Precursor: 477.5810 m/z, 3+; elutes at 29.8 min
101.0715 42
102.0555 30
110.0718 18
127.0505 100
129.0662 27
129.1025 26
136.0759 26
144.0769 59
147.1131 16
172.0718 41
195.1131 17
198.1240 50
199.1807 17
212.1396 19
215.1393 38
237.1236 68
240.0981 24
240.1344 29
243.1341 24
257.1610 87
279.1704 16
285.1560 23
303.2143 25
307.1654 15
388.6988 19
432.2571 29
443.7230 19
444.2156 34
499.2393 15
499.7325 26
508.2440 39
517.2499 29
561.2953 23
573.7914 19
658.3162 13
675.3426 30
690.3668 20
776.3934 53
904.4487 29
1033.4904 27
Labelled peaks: y1 +K 147.1131, y2 +R 303.2143, y3 +E 432.2571, y4 +E 561.2953, y5 +N 675.3426, y6 +T 776.3934, y6^2 388.6988, y7 +Q 904.4487, y8 +E 1033.4904, y8^2 517.2499, y9^2 +I 573.7914, b1 +(cam)-N 172.0718, b2 +L 285.1560, y1-H2O 129.1025, y5-NH3 658.3162, y7-H2O^2 443.7230, y7-NH3^2 444.2156, y8-H2O^2 508.2440, a1 144.0769, a2 257.1610, int IE-CO 215.1393, int IE 243.1341, immonium Q 101.0715, immonium E 102.0555
Peptide call: (cam)-NLIEQTNEERK
Chance of being right: 90%
PTMs: carbamidomethylation on the N-terminus | Backbone bonds with an ion: 10 of 10 | From protein: Clusterin (CLU, Q29482) | Measured neutral mass: 1429.721 Da | Order not shown by the fragments: none

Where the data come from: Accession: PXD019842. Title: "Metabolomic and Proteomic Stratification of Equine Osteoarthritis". Sampled organism(s): Equus caballus. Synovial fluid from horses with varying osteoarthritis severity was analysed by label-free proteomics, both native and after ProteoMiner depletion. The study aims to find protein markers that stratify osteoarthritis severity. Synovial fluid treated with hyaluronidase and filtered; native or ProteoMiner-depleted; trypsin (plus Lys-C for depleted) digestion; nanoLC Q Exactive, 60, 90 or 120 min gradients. The sample: material: synovial fluid; extract: ProteoMiner depleted. The proteins were cleaved with trypsin. Which instrument? Q Exactive.